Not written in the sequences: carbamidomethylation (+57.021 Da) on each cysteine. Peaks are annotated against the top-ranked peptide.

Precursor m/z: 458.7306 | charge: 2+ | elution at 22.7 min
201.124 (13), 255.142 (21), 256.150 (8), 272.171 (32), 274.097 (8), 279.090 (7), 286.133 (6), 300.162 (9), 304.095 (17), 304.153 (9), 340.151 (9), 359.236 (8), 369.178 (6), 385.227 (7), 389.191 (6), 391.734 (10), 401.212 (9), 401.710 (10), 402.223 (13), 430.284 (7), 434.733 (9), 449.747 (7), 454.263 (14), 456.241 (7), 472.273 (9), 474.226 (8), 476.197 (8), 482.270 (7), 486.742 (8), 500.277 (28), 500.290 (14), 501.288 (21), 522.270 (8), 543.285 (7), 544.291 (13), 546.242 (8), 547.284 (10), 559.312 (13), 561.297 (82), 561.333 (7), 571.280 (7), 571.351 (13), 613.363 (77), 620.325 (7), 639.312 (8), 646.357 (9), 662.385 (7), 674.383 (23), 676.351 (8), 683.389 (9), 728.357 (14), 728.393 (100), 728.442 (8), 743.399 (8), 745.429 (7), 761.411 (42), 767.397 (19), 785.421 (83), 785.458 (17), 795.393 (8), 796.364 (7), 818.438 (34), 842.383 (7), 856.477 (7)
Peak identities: 272.171 is y2, 401.212 is y3, 500.277 is y4, 613.363 is y5, 728.393 is y6, 785.421 is y7, 304.095 is b3, 255.142 is y2-17, 482.270 is y4-18, 767.397 is y7-18
Assignment: MGDLVEPR, probability 99%
Mods: none | Molecular formula: C38H65N11O13S | Monoisotopic mass: 915.4484 Da | Intensity explained: 38% | Bond coverage: 6 of 7 | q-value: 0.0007 | Protein: DNA gyrase subunit B (gyrB, B8GXQ0) | Observed mass: 915.447 Da

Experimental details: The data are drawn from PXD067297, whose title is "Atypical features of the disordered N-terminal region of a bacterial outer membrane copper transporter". Sample: Caulobacter vibrioides NA1000. Sample conditions: strain: NA1000; medium: PYE. The sample was digested using trypsin. Spectra were acquired on timsTOF Pro.